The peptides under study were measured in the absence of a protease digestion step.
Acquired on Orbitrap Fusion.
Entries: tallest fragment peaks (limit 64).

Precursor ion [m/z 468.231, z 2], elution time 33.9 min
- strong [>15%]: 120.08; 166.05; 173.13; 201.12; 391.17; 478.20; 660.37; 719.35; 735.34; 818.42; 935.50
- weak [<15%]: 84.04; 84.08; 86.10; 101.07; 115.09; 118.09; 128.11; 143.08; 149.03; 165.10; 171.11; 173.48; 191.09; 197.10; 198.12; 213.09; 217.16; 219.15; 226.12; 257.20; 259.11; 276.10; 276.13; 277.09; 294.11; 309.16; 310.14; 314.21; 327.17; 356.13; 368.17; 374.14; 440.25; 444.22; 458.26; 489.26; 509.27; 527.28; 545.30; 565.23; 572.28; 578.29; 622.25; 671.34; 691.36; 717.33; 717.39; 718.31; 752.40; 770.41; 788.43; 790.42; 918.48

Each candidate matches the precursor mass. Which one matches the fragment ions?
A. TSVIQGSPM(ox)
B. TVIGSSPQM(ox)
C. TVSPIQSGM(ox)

B: TVIGSSPQM(ox). Matched b and y ions per candidate: 2 for A, 12 for B and 4 for C.

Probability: 0.99
Annotation:
173.13	a(2)
735.34	y(7)
391.17	y(3)
201.12	b(2)
166.05	y(1)
478.20	y(4)
86.10	imm. L/I
770.41	b(8)
622.25	y(6)
226.12	PQ internal
374.14	y(3)-NH3
101.07	imm. Q
458.26	b(5)
327.17	y(3)-CH4SO
277.09	y(2)-NH3
314.21	b(3)
718.31	y(7)-NH3
545.30	b(6)
440.25	b(5)-H2O
294.11	y(2)
84.04	imm. Q-NH3
276.10	y(2)-H2O
527.28	b(6)-H2O
171.11	IG internal
565.23	y(5)
752.40	b(8)-H2O
671.34	y(7)-CH4SO
717.33	y(7)-H2O
198.12	PQ-CO internal